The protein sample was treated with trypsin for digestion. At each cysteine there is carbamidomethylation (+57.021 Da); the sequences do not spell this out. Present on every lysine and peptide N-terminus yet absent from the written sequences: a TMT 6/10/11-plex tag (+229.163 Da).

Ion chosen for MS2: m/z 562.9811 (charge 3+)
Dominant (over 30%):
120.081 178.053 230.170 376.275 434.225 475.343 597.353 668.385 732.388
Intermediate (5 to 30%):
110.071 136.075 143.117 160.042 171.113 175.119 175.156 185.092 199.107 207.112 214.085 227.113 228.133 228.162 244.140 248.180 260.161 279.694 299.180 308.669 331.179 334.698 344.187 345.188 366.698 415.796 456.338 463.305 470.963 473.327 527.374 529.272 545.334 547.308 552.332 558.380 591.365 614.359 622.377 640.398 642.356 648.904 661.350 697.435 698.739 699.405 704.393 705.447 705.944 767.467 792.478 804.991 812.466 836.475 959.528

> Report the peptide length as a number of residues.
It has 11 residues.

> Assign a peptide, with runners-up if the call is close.
GM(+15.99)INAVSFM(+15.99)VK - very strong

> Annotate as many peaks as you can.
120.081	imm. F
230.170	tag ion
376.275	y1
434.225	b2
475.343	y2
547.308	b3
558.380	y3-CH4SO
597.353	b4-CH4SO
622.377	y3
661.350	b4
668.385	b5-CH4SO
704.393	a5
705.447	y4-CH4SO
732.388	b5
792.478	y5-CH4SO

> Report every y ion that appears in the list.
y1, y2 and y3.

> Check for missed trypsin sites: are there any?
Missed sites: 0.

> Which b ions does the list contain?
b2, b3, b4 and b5.